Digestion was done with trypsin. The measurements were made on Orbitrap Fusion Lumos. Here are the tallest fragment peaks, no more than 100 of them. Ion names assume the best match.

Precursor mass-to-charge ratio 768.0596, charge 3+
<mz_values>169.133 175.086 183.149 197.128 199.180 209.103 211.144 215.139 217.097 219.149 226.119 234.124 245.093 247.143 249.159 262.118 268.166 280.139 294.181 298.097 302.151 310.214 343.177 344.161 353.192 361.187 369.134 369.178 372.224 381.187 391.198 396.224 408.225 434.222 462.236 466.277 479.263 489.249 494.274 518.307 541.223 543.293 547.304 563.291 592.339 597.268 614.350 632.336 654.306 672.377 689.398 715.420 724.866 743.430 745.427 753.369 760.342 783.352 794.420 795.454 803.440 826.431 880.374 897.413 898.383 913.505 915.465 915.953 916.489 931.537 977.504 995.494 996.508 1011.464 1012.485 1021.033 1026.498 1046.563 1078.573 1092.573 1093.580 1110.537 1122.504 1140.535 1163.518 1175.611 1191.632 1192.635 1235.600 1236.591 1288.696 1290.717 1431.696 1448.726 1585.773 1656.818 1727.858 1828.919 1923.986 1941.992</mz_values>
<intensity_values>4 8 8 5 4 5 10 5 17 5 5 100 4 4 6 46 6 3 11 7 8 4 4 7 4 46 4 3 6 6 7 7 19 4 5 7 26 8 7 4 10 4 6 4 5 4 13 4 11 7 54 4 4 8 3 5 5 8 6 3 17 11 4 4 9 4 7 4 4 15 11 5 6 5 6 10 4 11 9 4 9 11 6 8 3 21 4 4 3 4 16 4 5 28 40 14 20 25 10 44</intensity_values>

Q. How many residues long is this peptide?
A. The peptide has 20 residues.

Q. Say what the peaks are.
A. y2 = 294.181; y3 = 408.225; y4 = 479.263; y5 = 592.339; y6 = 689.398; y7 = 803.440; y8 = 931.537; y8^2 = 466.277; y9 = 1046.563; y10 = 1175.611; y11 = 1288.696; y12 = 1448.726; y12^2 = 724.866; y13 = 1585.773; y14 = 1656.818; y15 = 1727.858; y16 = 1828.919; y17 = 1941.992; y18^2 = 1021.033; b2 = 262.118; b3 = 361.187; y3-NH3 = 391.198; y4-NH3 = 462.236; y6-NH3 = 672.377; y12-NH3 = 1431.696; y17-H2O = 1923.986; b2-NH3 = 245.093; b3-H2O = 343.177; b3-NH3 = 344.161; b10-NH3 = 1110.537; a2 = 234.124; int(PL-CO) = 183.149; int(LT-H2O) = 197.128; int(AH) = 209.103; int(PL) = 211.144; int(LT) = 215.139; int(FV-CO) = 219.149; int(FV) = 247.143; int(AAH) = 280.139; int(HC(+57.02)) = 298.097; int(AHC(+57.02)) = 369.134; int(TAAH) = 381.187; int(NPLA) = 396.224; int(PLANF) = 543.293

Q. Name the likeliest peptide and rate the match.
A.
1. NFVLTAAHC(+57.02)IEDKNPLANFK (near certain)

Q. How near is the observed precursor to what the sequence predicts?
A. Theoretical m/z = 768.0598, thus error = -0.3 ppm.

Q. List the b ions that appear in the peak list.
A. b2 and b3.

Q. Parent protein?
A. Peptidase S1 domain-containing protein (g.23598, A0A1B6G9F8, Cuerna arida), residues 92 to 111.

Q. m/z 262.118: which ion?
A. The ion observed at m/z 262.118 is b2. It represents the first 2 residues (NF), charge 1+.